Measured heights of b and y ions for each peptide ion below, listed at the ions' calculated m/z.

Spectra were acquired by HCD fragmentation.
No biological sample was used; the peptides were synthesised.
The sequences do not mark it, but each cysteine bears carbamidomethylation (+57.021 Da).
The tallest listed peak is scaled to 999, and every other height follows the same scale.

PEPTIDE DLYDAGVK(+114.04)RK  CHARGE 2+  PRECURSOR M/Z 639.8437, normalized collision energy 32
147.113|30 = y1
229.118|549 = b2
303.214|90 = y2
351.224|60 = y5^2
386.743|539 = y6^2
392.182|110 = b3
444.257|330 = y7^2
507.209|150 = b4
525.788|999 = y8^2
545.352|220 = y3
578.246|20 = b5
582.330|290 = y9^2
635.267|40 = b6
644.420|160 = y4
701.442|639 = y5
772.479|749 = y6
887.506|859 = y7
1050.569|460 = y8
1132.575|20 = b9

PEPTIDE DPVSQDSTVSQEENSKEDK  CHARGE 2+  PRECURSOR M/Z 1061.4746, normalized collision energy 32
213.087|437 = b2
262.140|114 = y2
312.155|510 = b3
391.182|146 = y3
399.187|208 = b4
519.277|114 = y4
527.246|187 = b5
606.309|166 = y5
642.273|187 = b6
697.326|42 = y12^2
720.352|260 = y6
729.305|52 = b7
798.355|42 = y14^2
830.353|62 = b8
849.395|198 = y7
862.384|31 = y15^2
905.901|406 = y16^2
929.421|125 = b9
955.435|42 = y17^2
978.437|260 = y8
1003.961|749 = y18^2
1106.496|177 = y9
1193.528|999 = y10
1292.596|385 = y11
1393.644|229 = y12
1480.676|354 = y13
1595.703|448 = y14
1723.762|52 = y15
1810.794|312 = y16
1909.862|42 = y17

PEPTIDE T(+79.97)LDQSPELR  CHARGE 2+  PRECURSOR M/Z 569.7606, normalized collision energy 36
175.119|310 = y1
257.653|70 = y4^2
288.203|300 = y2
417.246|30 = y3
514.298|450 = y4
601.330|490 = y5
729.389|999 = y6
844.416|589 = y7
957.500|290 = y8

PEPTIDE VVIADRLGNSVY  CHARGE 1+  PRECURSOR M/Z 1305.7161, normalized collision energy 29
199.144|30 = b2
312.228|40 = b3
383.265|20 = b4
498.292|20 = b5
652.330|20 = y6
654.393|140 = b6
767.477|30 = b7
808.431|999 = y7
824.499|10 = b8
923.458|20 = y8
938.542|30 = b9
994.495|30 = y9
1025.574|70 = b10
1107.579|30 = y10
1124.642|160 = b11

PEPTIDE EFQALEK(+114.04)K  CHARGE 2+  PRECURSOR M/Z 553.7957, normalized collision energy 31
147.113|80 = y1
277.118|90 = b2
316.192|20 = y4^2
389.251|450 = y2
405.177|110 = b3
415.740|40 = y6^2
476.214|60 = b4
489.274|20 = y7^2
518.293|460 = y3
631.377|629 = y4
702.414|999 = y5
830.473|280 = y6

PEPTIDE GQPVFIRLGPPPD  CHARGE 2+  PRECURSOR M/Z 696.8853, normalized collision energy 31
186.087|390 = b2
231.098|70 = y2
283.140|40 = b3
328.150|390 = y3
382.208|50 = b4
425.203|260 = y4
581.840|30 = b11^2
595.309|30 = y6
604.345|420 = y11^2
751.410|180 = y7
798.462|40 = b7
864.494|300 = y8
968.568|110 = b9
1011.562|999 = y9
1065.620|30 = b10
1110.631|200 = y10
1207.683|869 = y11